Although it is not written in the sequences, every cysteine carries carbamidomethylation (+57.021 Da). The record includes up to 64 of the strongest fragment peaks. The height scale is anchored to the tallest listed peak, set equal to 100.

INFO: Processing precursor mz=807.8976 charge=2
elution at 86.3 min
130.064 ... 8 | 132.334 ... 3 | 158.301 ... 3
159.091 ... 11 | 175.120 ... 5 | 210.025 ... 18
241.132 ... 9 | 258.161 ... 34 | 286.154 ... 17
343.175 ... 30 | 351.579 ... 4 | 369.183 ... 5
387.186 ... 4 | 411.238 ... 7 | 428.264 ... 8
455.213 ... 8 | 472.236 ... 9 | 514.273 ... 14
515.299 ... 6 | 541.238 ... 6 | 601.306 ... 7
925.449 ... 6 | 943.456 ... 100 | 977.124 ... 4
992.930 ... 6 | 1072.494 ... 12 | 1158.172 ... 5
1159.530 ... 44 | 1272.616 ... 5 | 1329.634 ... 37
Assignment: WVGLSEPSGTSPGANR
ID confidence: confident
Modifications: none
Formula: C69H107N21O24
Theoretical neutral mass: 1613.7798 Da
Mass error: +0.5 ppm
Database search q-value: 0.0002
Observed mass: 1613.781 Da
Order not fixed by the main ion series: W1-V2, P7-T10, P12-N15
Marked peaks: immonium W = 159.091; y1 = 175.120; a2 = 258.161; b2 = 286.154; b3 = 343.175; int. GLSE = 387.186; y10^2 = 472.236; y5 = 514.273; y6 = 601.306; y10-H2O = 925.449; y10 = 943.456; y11 = 1072.494; y12 = 1159.530; y13 = 1272.616; y14 = 1329.634

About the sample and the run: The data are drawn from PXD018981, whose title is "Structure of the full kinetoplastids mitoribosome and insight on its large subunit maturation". Species in the dataset: Leishmania tarentolae and Trypanosoma cruzi cruzi. Protease: trypsin. What were the spectra measured on? Q Exactive.